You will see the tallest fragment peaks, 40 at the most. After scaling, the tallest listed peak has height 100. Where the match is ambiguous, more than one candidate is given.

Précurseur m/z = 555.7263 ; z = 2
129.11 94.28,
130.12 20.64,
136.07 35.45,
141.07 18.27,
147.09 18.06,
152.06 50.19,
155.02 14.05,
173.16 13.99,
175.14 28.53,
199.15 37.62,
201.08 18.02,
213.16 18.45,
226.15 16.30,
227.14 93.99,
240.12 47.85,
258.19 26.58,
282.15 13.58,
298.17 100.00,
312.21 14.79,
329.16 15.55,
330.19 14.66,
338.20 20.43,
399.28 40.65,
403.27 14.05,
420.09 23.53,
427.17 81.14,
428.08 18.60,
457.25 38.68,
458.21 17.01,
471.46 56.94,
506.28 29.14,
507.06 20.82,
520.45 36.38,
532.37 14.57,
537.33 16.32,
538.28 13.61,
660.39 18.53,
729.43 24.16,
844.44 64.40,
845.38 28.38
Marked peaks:
141.07,a2
175.14,y1
403.27,y3
471.46,y9-98(2+) or y8(2+)
520.45,y9(2+)
532.37,y4
660.39,y6
729.43,y7-98
844.44,y8-98
845.38,y8-98 iso1
Assignment: APDS(ph)GAEVER, confident
Modifications: phosphorylation on S4
Chemical formula: C41H68N13O21P
Species: Mus musculus
Observed mass: 1109.438 Da

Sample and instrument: The sample was prepared from Mus musculus. Source instrument: Orbitrap Fusion Lumos. MS2 resolution: low (0.5 m/z tolerance).